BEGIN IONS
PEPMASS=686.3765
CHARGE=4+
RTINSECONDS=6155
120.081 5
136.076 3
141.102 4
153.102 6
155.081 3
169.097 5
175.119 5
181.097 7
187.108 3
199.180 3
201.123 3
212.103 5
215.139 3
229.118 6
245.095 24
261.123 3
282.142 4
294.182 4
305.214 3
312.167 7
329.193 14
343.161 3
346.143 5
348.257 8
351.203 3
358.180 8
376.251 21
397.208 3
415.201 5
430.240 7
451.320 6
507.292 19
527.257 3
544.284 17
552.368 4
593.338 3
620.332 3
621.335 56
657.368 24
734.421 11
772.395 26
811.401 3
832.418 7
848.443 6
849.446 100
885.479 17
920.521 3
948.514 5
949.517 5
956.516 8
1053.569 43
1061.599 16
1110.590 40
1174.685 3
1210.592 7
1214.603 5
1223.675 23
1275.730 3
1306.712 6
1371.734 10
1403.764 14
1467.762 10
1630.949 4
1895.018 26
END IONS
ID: (+304.21)-AMNLDVLLTPM(+15.99)LGPALDLNTPGR
ID confidence: 0.99
Chemical formula: C114[13C]7H205N29[15N]2O36S2
Monoisotopic mass: 2741.4780 Da
Share of listed intensity explained: 83%
Bonds covered: 20 of 22
Protein: Fatty-acid amide hydrolase 1 (Faah, P97612)
Residues: 464-486
Observed mass: 2741.477 Da
Assignments: 175.119 y1 +R; 329.193 y3 +PG; 430.240 y4 +T; 544.284 y5 +N; 657.368 y6 +L; 772.395 y7 +D; 885.479 y8 +L; 956.516 y9 +A; 1053.569 y10 +P; 1110.590 y11 +G; 1223.675 y12 +L; 1467.762 y14 +PM(+15.99); 376.251 b1 +(+304.21)-A; 507.292 b2 +M; 621.335 b3 +N; 734.421 b4 +L; 849.446 b5 +D; 948.514 b6 +V; 1061.599 b7 +L; 1174.685 b8 +L; 1275.730 b9 +T; 312.167 y3-NH3; 527.257 y5-NH3; 1306.712 y13-CH4SO; 1403.764 y14-CH4SO; 832.418 b5-NH3; 348.257 a1; 593.338 a3; 920.521 a6; 141.102 PA-CO internal; 155.081 GP internal; 169.097 PA internal; 201.123 LD-CO internal; 215.139 LT internal; 229.118 LD internal; 245.095 PM(+15.99) internal; 343.161 NLD internal; 346.143 TPM(+15.99) internal; 358.180 PM(+15.99)L internal; 397.208 PALD internal; 415.201 PM(+15.99)LG internal; 305.214 cleaved tag; 949.517 b6 M+1

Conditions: Organism of origin: Rattus norvegicus. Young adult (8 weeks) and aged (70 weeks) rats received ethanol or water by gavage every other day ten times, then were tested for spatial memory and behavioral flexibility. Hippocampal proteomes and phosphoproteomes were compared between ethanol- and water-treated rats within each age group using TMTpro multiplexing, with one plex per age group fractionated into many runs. Sample conditions: material: hippocampus; time: aged (70 weeks old at start); tmt mix: ethanol gavage and water gavage rats; fraction: 14. Proteins were cut into peptides with trypsin. The instrument was Q Exactive HF.